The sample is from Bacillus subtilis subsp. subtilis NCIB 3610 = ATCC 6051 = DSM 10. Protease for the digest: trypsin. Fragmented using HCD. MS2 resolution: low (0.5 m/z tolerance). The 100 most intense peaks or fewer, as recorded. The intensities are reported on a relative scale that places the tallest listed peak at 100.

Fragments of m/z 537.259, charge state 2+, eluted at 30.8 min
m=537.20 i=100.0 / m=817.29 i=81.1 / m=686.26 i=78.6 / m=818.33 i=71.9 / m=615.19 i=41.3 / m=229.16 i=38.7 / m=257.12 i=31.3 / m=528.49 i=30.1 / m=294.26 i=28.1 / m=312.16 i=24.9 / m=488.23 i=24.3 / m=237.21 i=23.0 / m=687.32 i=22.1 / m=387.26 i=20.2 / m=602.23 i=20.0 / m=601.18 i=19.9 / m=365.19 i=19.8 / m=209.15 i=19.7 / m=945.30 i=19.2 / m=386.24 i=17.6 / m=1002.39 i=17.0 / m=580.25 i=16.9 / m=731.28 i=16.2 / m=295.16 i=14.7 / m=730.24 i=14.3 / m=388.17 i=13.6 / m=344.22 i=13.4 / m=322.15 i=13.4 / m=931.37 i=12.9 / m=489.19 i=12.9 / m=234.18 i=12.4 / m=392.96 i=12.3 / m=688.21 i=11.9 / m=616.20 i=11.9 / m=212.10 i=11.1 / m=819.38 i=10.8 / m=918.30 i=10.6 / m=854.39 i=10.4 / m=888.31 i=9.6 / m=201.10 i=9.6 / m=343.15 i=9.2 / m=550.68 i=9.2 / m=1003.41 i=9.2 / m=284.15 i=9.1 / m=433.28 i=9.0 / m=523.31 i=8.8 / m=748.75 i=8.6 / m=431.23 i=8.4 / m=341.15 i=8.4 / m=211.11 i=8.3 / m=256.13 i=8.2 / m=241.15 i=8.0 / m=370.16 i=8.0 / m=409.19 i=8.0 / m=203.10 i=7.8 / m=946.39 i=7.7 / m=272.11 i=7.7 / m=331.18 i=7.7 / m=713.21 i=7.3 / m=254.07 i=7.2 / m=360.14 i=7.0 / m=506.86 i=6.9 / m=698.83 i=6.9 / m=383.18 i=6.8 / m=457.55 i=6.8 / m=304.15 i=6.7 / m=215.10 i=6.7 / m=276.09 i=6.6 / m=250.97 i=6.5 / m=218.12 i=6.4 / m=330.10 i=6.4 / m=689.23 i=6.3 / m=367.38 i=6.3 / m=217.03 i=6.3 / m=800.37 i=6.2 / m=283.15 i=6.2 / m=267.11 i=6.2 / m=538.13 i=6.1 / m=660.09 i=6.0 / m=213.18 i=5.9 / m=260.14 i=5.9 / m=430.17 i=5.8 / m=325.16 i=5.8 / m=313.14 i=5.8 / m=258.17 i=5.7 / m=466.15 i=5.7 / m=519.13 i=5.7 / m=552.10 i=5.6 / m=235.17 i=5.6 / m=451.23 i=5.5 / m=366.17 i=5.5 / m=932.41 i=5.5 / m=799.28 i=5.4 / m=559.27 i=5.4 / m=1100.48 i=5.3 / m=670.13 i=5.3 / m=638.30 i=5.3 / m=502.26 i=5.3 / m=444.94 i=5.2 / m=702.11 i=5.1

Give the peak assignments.
294.26 [y2+ +FK] | 365.19 [y3+ +A] | 615.19 [y5+ +SY] | 686.26 [y6+ +A] | 817.29 [y7+ +M] | 409.19 [y7++] | 888.31 [y8+ +A] | 945.30 [y9+ +G] | 1002.39 [y10+ +G] | 257.12 [b4+] | 276.09 [y2-H2O+] | 799.28 [y7-H2O+] | 800.37 [y7-NH3+] | 370.16 [b5-H2O+] | 360.14 [a5+] | 528.49 [parent-H2O++] | 366.17 [y3+ M+1] | 616.20 [y5+ M+1] | 687.32 [y6+ M+1] | 946.39 [y9+ M+1] | 1003.41 [y10+ M+1]

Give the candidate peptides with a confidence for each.
1) AGGAMASYAFK - 0.99

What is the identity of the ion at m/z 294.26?
The ion observed at m/z 294.26 is y2+. It represents the last 2 residues (FK), charge 1+.

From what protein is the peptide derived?
UPF0340 protein YwlG (ywlG, P39157), residues 103 to 113.

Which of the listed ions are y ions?
y2, y3, y5, y6, y7, y8, y9 and y10.

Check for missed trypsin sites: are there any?
None were missed.